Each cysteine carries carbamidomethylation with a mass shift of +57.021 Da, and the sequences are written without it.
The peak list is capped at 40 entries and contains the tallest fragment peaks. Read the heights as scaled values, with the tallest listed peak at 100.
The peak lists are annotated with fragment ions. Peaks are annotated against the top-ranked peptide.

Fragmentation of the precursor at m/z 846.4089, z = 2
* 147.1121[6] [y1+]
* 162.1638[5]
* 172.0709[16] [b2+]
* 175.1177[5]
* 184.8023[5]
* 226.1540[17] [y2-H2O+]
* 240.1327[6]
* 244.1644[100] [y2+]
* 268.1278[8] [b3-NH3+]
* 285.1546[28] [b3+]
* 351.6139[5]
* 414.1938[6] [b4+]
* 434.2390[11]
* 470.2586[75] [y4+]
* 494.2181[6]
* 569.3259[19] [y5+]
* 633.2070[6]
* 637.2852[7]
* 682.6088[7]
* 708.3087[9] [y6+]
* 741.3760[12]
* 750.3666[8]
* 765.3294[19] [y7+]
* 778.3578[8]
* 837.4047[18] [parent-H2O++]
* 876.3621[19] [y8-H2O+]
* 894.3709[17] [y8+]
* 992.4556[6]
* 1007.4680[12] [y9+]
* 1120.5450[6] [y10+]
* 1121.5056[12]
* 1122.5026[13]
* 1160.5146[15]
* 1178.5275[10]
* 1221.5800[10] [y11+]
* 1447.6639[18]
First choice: NGLEGTLIEGDVPEPK with an aluminium ion in place of three protons (+23.958 Da); the site is not settled (probable)

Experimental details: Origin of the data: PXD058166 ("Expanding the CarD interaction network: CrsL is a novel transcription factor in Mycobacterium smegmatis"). Taxon: Mycolicibacterium smegmatis. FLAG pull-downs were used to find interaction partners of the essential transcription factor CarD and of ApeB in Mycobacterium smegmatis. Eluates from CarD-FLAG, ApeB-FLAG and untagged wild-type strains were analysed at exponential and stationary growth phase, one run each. Recorded for this sample: material: cells; genotype: CarD-FLAG; treatment: anhydrotetracycline induction; dose: 1 ng/mL anhydrotetracycline; time: exponential phase (6 h); medium: Middlebrook 7H9 with 0.2% glycerol and 0.05% Tween 80; extract: anti-FLAG immunoprecipitation eluate. Proteins were subjected to digestion with trypsin. The peptide ions were fragmented by HCD; the mass spectrometer was Orbitrap Fusion Lumos.